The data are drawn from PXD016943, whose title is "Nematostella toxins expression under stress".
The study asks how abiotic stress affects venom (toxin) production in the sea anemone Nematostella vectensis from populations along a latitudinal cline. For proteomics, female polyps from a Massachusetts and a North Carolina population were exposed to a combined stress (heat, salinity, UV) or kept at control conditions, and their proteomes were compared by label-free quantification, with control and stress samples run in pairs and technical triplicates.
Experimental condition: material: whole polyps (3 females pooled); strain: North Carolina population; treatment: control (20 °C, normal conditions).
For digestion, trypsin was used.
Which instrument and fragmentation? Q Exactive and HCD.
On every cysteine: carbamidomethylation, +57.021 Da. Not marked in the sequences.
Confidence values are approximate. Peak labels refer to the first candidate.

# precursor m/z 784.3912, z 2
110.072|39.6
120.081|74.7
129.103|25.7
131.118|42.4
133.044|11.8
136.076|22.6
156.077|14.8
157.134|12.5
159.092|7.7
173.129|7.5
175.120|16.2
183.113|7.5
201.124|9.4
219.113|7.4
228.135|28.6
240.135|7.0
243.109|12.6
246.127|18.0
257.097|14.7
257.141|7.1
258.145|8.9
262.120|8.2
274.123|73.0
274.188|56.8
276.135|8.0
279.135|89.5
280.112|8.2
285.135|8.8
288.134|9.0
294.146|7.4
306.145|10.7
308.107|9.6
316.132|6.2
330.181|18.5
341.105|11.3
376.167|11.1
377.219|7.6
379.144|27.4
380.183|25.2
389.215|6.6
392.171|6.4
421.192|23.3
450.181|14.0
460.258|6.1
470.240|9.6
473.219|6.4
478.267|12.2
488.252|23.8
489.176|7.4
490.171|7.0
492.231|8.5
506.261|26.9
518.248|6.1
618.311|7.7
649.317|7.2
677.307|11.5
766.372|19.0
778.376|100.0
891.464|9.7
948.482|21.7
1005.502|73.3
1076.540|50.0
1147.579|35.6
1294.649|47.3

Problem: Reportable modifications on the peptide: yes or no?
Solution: No, there is none to report.

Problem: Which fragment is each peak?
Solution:
175.120: y1
274.188: y2
389.215: y3
778.376: y6
891.464: y7
948.482: y8
1005.502: y9
1076.540: y10
1147.579: y11
1294.649: y12
274.123: b2
421.192: b3
492.231: b4
677.307: b7
246.127: a2
649.317: a7
219.113: internal-FA
228.135: internal-GGI
280.112: internal-CF-CO
308.107: internal-CF
379.144: internal-CFA
450.181: internal-CFAA
120.081: imm F
133.044: imm C(cam)
136.076: imm Y

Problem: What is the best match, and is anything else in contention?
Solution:
* LCFAAGGIPYEDVR | 99%

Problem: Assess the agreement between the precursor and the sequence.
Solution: Calc. m/z 784.3823, error +11.3 ppm.

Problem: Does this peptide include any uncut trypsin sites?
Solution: No missed cleavages.